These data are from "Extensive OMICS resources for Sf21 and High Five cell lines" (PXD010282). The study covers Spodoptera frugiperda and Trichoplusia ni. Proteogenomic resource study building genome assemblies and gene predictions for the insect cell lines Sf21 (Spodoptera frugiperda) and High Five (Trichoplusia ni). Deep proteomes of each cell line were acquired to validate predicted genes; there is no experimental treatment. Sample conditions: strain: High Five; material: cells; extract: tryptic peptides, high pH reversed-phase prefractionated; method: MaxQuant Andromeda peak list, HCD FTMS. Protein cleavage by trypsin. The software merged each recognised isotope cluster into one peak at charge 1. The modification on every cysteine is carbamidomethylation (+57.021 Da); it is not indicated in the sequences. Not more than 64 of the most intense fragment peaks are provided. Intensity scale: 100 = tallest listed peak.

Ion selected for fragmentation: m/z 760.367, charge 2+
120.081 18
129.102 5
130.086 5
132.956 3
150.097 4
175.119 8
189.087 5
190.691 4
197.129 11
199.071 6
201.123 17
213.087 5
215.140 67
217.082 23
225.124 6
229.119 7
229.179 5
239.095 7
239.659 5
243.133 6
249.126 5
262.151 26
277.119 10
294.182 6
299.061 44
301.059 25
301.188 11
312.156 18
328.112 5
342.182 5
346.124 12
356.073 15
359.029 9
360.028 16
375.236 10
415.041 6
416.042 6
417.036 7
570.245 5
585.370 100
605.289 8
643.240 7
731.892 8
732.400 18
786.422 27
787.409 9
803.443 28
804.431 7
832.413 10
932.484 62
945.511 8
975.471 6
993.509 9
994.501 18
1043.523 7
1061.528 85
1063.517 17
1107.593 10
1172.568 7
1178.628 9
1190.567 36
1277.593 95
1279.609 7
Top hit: ELSEEEW(+31.99)PLLSR (90%)
Calculated monoisotopic mass: 1518.7202 Da
Explained intensity: 63%
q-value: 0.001
Source protein: Uncharacterized protein LOC113506337 isoform X1 (LOC113506337, A0A7E5WXF5)
Location: 997-1008
Organism: Trichoplusia ni
Peaks accounted for:
175.119  y1
262.151  y2
375.236  y3
585.370  y5
803.443  y6
932.484  y7
1061.528  y8
1190.567  y9
1277.593  y10
243.133  b2
786.422  y6-NH3
1043.523  y8-H2O
1172.568  y9-H2O
225.124  b2-H2O
312.156  b3-H2O
570.245  b5-H2O
215.140  a2
189.087  internal SE-CO
199.071  internal SE-H2O
201.123  internal LS
217.082  internal SE
328.112  internal SEE-H2O
346.124  internal SEE